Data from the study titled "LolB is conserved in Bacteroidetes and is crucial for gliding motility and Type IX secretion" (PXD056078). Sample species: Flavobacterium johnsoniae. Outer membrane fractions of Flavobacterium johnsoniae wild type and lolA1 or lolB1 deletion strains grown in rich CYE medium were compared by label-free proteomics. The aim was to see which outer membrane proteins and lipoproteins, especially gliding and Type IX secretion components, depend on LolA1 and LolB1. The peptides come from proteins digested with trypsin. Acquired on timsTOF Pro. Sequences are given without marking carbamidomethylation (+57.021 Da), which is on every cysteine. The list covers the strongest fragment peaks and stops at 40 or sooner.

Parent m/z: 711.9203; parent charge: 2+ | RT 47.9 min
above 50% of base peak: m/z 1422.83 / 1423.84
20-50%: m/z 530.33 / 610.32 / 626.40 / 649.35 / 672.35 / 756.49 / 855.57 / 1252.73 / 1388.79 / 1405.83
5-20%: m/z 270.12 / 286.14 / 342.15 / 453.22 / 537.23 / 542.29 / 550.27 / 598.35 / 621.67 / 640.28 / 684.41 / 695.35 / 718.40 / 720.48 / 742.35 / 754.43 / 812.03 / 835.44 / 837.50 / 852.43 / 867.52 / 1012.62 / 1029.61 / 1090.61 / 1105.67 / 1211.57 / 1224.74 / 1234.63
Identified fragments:
* 530.33 = y5+
* 855.57 = y8+
* 1252.73 = y12+
* 1105.67 = b11+
* 626.40 = y6-NH3+
* 550.27 = b6-H2O+
* 1422.83 = prec+
* 1423.84 = prec+ isotope
Best match: GLGPDQVLILVNGK
Confidence: 90%
Alternative assignments: none found
Chemical formula: C64H111N17O19; Calculated monoisotopic mass: 1421.8242 Da; Mass error: +1.3 ppm